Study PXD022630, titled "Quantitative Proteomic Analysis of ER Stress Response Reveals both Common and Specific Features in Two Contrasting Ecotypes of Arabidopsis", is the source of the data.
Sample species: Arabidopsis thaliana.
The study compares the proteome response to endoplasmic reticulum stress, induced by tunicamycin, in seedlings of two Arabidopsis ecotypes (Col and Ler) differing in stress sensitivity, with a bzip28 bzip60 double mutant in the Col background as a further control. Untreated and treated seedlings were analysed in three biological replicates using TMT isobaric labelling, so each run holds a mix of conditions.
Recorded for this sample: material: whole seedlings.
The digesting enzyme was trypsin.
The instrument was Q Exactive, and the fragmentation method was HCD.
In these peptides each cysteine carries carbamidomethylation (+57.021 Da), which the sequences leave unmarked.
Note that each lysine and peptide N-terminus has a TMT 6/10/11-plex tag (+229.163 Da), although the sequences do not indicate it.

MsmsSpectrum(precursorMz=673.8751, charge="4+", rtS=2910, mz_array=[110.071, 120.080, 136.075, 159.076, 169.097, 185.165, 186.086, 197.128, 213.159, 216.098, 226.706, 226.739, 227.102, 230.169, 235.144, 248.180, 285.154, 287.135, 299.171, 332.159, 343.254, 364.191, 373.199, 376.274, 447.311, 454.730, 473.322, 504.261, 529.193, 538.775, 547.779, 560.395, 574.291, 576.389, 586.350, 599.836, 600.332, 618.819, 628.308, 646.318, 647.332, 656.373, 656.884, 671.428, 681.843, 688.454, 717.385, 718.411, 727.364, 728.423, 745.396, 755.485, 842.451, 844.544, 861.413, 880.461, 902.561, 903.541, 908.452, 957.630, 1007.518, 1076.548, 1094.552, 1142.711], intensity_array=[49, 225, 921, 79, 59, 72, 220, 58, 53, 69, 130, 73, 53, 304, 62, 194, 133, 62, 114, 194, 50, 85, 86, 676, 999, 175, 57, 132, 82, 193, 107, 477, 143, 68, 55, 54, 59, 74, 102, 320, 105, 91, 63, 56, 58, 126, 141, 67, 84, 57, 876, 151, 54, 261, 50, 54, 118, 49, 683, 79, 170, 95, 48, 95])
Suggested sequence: EGETVYVSAASGAVGQLVGQLAK
Confidence in the match: 0.99
Modified residues: only the fixed ones
Precursor mass error: -5.0 ppm
Share of listed intensity explained: 70%
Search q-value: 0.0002
Protein: NADPH-dependent oxidoreductase 2-alkenal reductase (AER, Q39172)
Protein positions: 155-177
Protein's organism: Arabidopsis thaliana
Residues the ladder does not order: E1-T4, A9-V14, G15-Q16, V18-G19
Annotation:
136.075	imm. Y
159.076	int. SA
185.165	int. LV-CO
186.086	int. GQ
213.159	int. LV
216.098	int. ASG
230.169	whole tag
285.154	int. VGQ
287.135	int. AASG
299.171	int. GQL
364.191	int. TVY
376.274	y1
447.311	y2
560.395	y3
628.308	b4-H2O
646.318	b4
647.332	b4 M+1
671.428	y4-NH3
688.454	y4
717.385	a5
745.396	b5
844.544	y6
880.461	a6
908.452	b6
957.630	y7
1007.518	b7
1076.548	b8-H2O
1094.552	b8
1142.711	y9